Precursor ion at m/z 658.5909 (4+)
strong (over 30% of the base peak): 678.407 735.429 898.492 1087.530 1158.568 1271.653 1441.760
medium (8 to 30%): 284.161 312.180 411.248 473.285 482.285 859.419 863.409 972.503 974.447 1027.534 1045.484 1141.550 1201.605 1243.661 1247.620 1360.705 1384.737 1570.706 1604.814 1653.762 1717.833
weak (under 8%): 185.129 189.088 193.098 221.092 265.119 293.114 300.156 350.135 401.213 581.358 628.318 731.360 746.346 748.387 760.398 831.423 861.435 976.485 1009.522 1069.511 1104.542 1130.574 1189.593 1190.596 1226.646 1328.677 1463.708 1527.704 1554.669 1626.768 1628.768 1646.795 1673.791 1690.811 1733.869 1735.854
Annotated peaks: 312.18 is y2 +HR | 411.25 is y3 +V | 482.29 is y4 +A | 581.36 is y5 +V | 678.41 is y6 +P | 735.43 is y7 +G | 898.49 is y8 +Y | 1027.53 is y9 +E | 1190.60 is y10 +Y | 1247.62 is y11 +G | 1360.71 is y12 +L | 185.13 is b2 +IA | 731.36 is b7 | 859.42 is b8 +Q | 972.50 is b9 +I | 1087.53 is b10 +D | 1158.57 is b11 +A | 1271.65 is b12 +I | 1384.74 is b13 +L | 1441.76 is b14 +G | 1604.81 is b15 +Y | 1733.87 is b16 +E | 1009.52 is y9-18 | 1069.51 is b10-18 | 1141.55 is b11-17 | 831.42 is a8 | 1130.57 is a11 | 1243.66 is a12 | 193.10 is int GY-28 | 221.09 is int GY | 265.12 is int YE-28 | 293.11 is int YE | 300.16 is int IDA | 350.14 is int GYE
Top hit: IAGHHSQQIDAILGYEYGPVAVHR - very strong
Mods: none | Calculated monoisotopic mass: 2630.3354 Da | Error: -0.3 ppm | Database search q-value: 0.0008 | Precursor neutral mass: 2630.334 Da

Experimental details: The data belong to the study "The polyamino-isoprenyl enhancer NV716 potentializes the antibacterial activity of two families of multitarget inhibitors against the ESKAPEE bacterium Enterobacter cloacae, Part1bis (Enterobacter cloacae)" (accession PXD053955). Species: Enterobacter cloacae. Recorded for this sample: strain: ATCC 23355; material: cell lysate; extract: streptavidin enrichment of click-labelled proteins. Proteins were proteolysed with trypsin. Source instrument: Q Exactive Plus. The software merged each recognised isotope cluster into one peak at charge 1.